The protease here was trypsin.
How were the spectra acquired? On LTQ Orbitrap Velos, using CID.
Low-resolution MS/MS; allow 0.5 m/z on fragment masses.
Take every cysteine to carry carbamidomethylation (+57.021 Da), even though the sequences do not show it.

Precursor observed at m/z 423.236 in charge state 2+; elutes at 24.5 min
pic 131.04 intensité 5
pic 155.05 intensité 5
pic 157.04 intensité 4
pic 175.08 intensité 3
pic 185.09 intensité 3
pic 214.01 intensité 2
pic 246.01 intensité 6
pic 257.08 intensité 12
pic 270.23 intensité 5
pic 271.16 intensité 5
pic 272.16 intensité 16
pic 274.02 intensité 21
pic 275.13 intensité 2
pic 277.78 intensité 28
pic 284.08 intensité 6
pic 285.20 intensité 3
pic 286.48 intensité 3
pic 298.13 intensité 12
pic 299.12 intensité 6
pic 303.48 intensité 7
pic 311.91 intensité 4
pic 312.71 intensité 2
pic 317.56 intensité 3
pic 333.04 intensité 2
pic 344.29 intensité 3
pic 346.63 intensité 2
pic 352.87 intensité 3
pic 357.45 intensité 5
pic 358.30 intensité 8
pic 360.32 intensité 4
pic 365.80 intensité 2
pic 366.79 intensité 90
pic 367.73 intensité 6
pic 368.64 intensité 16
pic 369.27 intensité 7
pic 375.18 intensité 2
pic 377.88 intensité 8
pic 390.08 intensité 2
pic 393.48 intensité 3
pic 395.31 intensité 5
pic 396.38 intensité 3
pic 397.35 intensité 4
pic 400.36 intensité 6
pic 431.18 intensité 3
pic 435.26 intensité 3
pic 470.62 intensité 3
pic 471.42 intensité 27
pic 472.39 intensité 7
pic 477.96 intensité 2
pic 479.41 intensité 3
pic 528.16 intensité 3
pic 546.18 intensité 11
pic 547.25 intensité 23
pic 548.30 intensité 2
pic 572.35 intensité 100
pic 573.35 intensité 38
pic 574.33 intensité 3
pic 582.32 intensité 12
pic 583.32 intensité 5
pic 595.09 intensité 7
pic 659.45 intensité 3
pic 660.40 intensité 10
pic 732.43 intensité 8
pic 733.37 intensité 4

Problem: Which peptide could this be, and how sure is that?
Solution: {"ICTAKPR": "confident"}

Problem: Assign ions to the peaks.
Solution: 175.08 is y1, 272.16 is y2, 400.36 is y3, 471.42 is y4, 572.35 is y5, 732.43 is y6, 366.79 is y6 2+, 274.02 is b2, 375.18 is b3, 277.78 is y5-H2O 2+, 257.08 is b2-NH3, 472.39 is y4 iso1, 573.35 is y5 iso1, 733.37 is y6 iso1